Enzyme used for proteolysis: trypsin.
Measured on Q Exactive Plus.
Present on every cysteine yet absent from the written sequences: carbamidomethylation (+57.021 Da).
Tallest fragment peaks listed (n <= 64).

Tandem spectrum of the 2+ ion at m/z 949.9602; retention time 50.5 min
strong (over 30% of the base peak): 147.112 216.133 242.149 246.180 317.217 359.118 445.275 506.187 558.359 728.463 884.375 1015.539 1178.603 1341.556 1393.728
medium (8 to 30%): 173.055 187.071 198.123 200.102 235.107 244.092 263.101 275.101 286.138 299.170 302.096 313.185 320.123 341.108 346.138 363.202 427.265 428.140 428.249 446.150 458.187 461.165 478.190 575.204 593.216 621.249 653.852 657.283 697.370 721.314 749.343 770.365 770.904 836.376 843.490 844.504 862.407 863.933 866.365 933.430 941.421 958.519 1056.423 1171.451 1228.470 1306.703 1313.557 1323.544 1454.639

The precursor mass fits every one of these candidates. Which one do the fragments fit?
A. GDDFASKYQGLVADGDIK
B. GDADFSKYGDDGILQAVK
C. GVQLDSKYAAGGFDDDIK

B, which is GDADFSKYGDDGILQAVK. For the b and y ions, the match counts are 13 for A, 28 for B and 1 for C.

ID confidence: high
Peak assignments: 147.112 -> y1 | 173.055 -> b2 | 187.071 -> int. DA | 198.123 -> int. SK-H2O | 200.102 -> int. QA | 216.133 -> int. SK | 235.107 -> int. FS | 242.149 -> int. LQ | 244.092 -> b3 | 246.180 -> y2 | 263.101 -> int. DF | 286.138 -> int. DGI | 299.170 -> int. QAV | 302.096 -> int. DAD | 313.185 -> int. LQA | 317.217 -> y3 | 341.108 -> b4-H2O | 359.118 -> b4 | 363.202 -> int. FSK | 427.265 -> y4-H2O | 428.249 -> y4-NH3 | 445.275 -> y4 | 478.190 -> a5 | 506.187 -> b5 | 558.359 -> y5 | 575.204 -> b6-H2O | 593.216 -> b6 | 653.852 -> y12++ | 697.370 -> y13++ | 721.314 -> b7 | 728.463 -> y7 | 770.904 -> y14++ | 843.490 -> y8 | 863.933 -> y16++ | 866.365 -> b8-H2O | 884.375 -> b8 | 958.519 -> y9 | 1015.539 -> y10 | 1056.423 -> b10 | 1171.451 -> b11 | 1178.603 -> y11 | 1228.470 -> b12 | 1306.703 -> y12 | 1313.557 -> a13 | 1323.544 -> b13-H2O | 1341.556 -> b13 | 1393.728 -> y13 | 1454.639 -> b14